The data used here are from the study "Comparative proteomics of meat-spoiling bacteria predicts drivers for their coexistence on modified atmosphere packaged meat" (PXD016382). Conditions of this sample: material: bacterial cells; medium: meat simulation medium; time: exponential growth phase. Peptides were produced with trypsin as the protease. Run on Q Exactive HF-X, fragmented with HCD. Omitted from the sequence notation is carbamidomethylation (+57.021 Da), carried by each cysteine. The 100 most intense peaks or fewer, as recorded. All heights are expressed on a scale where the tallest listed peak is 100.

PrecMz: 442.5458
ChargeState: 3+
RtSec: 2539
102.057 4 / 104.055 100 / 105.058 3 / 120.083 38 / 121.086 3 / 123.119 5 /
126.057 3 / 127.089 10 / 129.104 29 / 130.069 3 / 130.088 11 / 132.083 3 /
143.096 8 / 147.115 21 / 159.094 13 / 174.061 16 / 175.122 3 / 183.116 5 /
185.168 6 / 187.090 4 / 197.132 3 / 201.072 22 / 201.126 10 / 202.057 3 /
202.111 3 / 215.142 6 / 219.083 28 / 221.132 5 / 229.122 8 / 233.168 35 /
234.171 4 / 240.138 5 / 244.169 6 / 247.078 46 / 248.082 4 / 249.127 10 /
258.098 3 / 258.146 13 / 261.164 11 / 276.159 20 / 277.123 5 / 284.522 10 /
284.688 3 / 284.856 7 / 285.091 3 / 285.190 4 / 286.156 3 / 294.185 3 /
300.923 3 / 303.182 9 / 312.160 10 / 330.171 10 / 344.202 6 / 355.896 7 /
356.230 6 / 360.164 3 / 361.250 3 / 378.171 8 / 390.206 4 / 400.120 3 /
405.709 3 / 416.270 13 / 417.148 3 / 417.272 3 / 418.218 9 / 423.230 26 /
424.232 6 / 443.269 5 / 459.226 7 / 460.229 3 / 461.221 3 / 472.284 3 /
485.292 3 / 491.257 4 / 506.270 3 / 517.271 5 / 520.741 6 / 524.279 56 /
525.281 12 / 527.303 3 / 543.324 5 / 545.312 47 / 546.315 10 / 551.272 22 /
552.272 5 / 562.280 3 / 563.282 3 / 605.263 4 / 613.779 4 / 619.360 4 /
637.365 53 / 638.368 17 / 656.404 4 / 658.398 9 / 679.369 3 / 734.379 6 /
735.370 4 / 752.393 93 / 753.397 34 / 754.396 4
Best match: VWDDMKPCFK, probability 0.99
Mods: only the fixed ones
Chemical formula: C60H88N14O16S2
Precursor mass error: +15.9 ppm
Intensity explained: 24%
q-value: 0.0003
Observed mass: 1324.616 Da
Stretches of unproven order: P7-C8
Labelled peaks: 104.055: immonium M, 105.058: immonium M iso1, 120.083: immonium F, 121.086: immonium F iso1, 129.104: y_1-H2O, 130.088: y_1-NH3, 147.115: y_1, 159.094: immonium W, 286.156: b_2, 294.185: y_2, 405.709: y_6++, 417.148: int. WDD, 520.741: y_8++, 551.272: y_4, 552.272: y_4 iso1, 605.263: y_9-NH3++, 613.779: y_9++, 679.369: y_5
Apparently also in the isolation window: MDITFEK [z=2] - 247.078: b_2, 276.159: y_2, 360.164: b_3, 423.230: y_3, 524.279: y_4, 637.365: y_5, 752.393: y_6